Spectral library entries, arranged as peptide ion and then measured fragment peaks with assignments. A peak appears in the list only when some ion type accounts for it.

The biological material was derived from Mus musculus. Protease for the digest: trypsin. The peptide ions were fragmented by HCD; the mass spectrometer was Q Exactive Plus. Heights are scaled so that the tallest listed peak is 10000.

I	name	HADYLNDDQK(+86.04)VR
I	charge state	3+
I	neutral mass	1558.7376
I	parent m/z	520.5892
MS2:
110.072|4783 (Imm-H)
136.076|2000 (Imm-Y)
175.119|6265 (y1)
181.109|1155 (a2)
209.104|4045 (b2)
257.163|920 (y2-NH3)
274.188|4194 (y2)
306.120|2991 (b3-H2O)
324.131|4329 (b3)
459.199|2722 (a4)
487.195|10000 (b4)
488.320|4412 (y3)
572.287|1567 (a5)
599.355|2615 (y4-NH3)
600.274|2974 (b5)
616.378|5405 (y4)
731.408|4028 (y5)
846.437|3694 (y6)
960.480|1437 (y7)
Reliability: 90%